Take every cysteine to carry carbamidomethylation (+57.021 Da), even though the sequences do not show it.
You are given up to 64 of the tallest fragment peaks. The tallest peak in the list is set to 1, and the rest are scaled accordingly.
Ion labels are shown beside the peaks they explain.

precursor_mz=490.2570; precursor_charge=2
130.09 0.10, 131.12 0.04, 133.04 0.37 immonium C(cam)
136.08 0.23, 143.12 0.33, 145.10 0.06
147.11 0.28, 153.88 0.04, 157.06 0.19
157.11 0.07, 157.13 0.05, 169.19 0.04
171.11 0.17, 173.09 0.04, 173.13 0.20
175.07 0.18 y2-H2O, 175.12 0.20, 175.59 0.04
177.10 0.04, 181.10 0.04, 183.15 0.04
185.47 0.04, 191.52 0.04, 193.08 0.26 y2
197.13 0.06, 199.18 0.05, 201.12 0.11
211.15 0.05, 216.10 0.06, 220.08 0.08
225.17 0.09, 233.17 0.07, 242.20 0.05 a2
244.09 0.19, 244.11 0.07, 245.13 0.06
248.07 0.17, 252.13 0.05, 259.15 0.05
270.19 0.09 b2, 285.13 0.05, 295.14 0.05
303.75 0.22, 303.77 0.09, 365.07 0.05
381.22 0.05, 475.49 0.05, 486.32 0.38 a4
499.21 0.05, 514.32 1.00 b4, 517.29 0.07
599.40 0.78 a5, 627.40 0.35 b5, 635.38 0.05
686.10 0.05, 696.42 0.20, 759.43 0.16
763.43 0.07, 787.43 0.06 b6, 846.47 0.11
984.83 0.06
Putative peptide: RLPFICSS [strong, 95%]
Modified residues: only the fixed ones
Chemical formula: C43H70N12O12S
Mass error: +3.8 ppm
Explained intensity: 42%
Bond coverage: 4 of 7
Residues whose order the peaks leave open: R1-L2, P3-F4

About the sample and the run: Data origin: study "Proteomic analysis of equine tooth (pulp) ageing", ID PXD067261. This sample is of Equus caballus origin. Recorded for this sample: material: dental pulp of cheek tooth; extract: guanidine hydrochloride extract. Protease used: trypsin. Source instrument: Q Exactive HF.